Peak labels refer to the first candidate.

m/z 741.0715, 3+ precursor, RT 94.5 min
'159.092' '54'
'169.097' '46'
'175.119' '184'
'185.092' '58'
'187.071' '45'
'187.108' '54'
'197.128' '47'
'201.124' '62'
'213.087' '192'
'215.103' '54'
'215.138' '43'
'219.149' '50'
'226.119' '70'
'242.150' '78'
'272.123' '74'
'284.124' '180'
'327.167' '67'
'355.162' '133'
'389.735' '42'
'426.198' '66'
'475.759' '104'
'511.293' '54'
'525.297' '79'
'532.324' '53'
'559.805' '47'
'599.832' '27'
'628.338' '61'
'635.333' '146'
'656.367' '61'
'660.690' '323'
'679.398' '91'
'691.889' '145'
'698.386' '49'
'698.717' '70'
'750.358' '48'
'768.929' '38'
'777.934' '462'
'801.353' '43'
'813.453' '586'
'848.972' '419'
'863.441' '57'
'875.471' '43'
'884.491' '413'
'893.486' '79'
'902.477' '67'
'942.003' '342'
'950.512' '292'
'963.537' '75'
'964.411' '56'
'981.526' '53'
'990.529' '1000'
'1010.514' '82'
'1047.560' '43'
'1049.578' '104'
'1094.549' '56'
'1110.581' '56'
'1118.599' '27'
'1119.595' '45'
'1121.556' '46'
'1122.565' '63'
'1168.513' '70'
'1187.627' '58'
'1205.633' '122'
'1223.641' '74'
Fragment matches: 175.119 y1, 628.338 y6, 599.832 y11^2, 656.367 y12^2, 691.889 y13^2, 777.934 y15^2, 813.453 y16^2, 848.972 y17^2, 884.491 y18^2, 942.003 y19^2, 990.529 y20^2, 660.690 y20^3, 698.386 y21^3, 242.150 b3, 1110.581 y10-NH3, 768.929 y15-H2O^2, 981.526 y20-H2O^2, 169.097 int(PA), 185.092 int(PD-CO), 187.071 int(DA), 197.128 int(TL-H2O), 213.087 int(PD), 215.138 int(TL), 284.124 int(PDA), 355.162 int(PDAA), 426.198 int(PDAAA), 698.717 y21^3 M+1
Sequence: GALPDAAAATALAETLRPALGDR
Probability correct: 0.99
Mods: none
Formula: C95H161N29O32
Calculated mass: 2220.1862 Da
Precursor mass error: +2.9 ppm
Intensity explained: 66%
Protein's organism: Paracoccus denitrificans
Precursor neutral mass: 2220.193 Da
Residues whose order the peaks leave open: G1-A2, A9-T10, A13-R17, P18-D22

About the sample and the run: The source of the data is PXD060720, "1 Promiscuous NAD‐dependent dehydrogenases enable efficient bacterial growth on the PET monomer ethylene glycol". The sample was obtained from Paracoccus denitrificans SD1. Sample conditions: material: cells. The digestion used trypsin. Instrument: Orbitrap Exploris 480, HCD.